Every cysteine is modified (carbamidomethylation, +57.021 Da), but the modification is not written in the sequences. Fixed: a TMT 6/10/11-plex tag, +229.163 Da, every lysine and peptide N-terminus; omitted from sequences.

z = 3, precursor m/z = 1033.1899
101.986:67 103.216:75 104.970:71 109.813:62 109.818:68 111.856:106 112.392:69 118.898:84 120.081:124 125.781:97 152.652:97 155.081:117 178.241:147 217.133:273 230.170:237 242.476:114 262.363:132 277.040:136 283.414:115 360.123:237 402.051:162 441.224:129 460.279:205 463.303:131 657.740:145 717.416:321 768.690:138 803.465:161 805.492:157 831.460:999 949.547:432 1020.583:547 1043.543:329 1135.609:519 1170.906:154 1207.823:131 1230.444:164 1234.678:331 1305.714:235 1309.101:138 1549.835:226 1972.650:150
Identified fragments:
805.492 → y7
949.547 → y9
1020.583 → y10
1135.609 → y11
1234.678 → y12
1305.714 → y13
1549.835 → y15
460.279 → b2
717.416 → b5
831.460 → b6
1043.543 → b8
803.465 → a6
155.081 → internal GP
360.123 → internal PDM[Oxidation]
120.081 → imm(F)
230.170 → intact tag
Assignment: MVLSGNPDM[Oxidation]TAEGPFAVDAGSGFLLVTR
Reliability: 90%
Other contenders: none
Calculated monoisotopic mass: 3096.5463 Da
Precursor mass error: +0.5 ppm
Intensity explained: 62%
Backbone bonds with an ion: 11 of 27
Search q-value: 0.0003
Precursor neutral mass: 3096.548 Da

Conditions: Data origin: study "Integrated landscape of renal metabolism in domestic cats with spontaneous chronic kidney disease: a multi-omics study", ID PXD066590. The specimen is from Felis catus. Recorded for this sample: material: kidney medulla. Digestion enzyme: trypsin. Instrument of acquisition: Orbitrap Fusion Lumos.